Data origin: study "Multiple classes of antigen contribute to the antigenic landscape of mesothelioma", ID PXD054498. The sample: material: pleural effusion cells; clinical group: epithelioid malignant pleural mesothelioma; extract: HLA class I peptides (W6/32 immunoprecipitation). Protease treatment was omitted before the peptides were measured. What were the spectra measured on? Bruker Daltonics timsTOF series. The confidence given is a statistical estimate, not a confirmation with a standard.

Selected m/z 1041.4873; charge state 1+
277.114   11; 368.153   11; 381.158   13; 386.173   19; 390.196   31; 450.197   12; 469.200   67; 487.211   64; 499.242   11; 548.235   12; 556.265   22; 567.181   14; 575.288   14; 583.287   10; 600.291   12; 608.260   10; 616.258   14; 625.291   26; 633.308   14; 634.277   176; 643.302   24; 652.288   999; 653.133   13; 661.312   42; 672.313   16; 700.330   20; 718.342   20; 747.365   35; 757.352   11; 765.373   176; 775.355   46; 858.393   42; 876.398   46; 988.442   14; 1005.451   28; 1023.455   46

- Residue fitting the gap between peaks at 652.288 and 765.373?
  The step is 113.085; leucine or isoleucine (L/I) has residue mass 113.084 and matches it.

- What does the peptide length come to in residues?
  10 amino acid residues.

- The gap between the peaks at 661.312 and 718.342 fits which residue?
  The gap equals 57.030 and corresponds to glycine (G), which has a residue mass of 57.021.

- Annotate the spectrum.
  652.29: y7, 765.37: y8 +L, 277.11: b2 +EF, 390.20: b3 +L, 661.31: b6 +PSS, 718.34: b7 +G, 775.36: b8 +G, 876.40: b9 +T, 450.20: y5-H2O, 634.28: y7-H2O, 747.37: y8-H2O, 556.27: b5-H2O, 643.30: b6-H2O, 700.33: b7-H2O, 757.35: b8-H2O, 858.39: b9-H2O, 1023.46: precursor-H2O, 487.21: internal PSSGGT

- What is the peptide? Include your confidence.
  EFLPSSGGTF [near certain]

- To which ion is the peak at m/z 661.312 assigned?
  The ion b6 gives the peak at m/z 661.312; it corresponds to the first 6 residues (EFLPSS), charge 1+.

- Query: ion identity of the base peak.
  Assignment for m/z 652.288: y7, i.e. the last 7 residues (PSSGGTF), charge 1+.

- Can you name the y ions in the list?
  y7 and y8.

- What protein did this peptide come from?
  Protein transport protein Sec31A (SEC31A, O94979), residues 552 to 561.